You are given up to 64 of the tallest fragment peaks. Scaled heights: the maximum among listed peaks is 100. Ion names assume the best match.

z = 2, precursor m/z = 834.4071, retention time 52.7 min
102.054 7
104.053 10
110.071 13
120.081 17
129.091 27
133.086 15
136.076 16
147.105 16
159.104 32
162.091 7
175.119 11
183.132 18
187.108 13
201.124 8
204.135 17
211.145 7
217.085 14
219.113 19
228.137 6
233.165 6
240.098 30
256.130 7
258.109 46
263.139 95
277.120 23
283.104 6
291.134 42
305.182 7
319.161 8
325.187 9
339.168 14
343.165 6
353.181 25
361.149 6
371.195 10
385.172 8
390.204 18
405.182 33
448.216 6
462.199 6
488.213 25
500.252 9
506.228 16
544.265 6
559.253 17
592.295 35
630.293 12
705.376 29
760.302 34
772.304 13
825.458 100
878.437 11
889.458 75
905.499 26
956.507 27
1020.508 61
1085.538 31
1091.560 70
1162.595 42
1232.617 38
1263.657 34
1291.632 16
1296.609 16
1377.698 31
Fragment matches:
y3+ +SAK	305.182
y6+ +GET	592.295
y7+ +L	705.376
y9+ +SL	905.499
y10+ +D	1020.508
y11+ +A	1091.560
y12+ +A	1162.595
y13+ +T	1263.657
y14+ +N	1377.698
b2+ +[Delta:H(2)C(2)]-TY	291.134
b3+ +N	405.182
b4+ +T	506.228
y2-NH3+	201.124
b4-H2O+	488.213
b5-H2O+	559.253
b6-H2O+	630.293
a2+	263.139
int. AAD	258.109
imm(Y)	136.076
What it could be:
1. [Delta:H(2)C(2)]-TYNTAADSLLGETSAK (fair, 65%)
2. other (speculative, 35%)

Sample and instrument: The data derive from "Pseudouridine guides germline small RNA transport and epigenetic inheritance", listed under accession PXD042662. This sample is of Arabidopsis thaliana origin. The sample: extract: anti-GFP immunoprecipitation. Protease: trypsin. These spectra were measured on Orbitrap Exploris 480.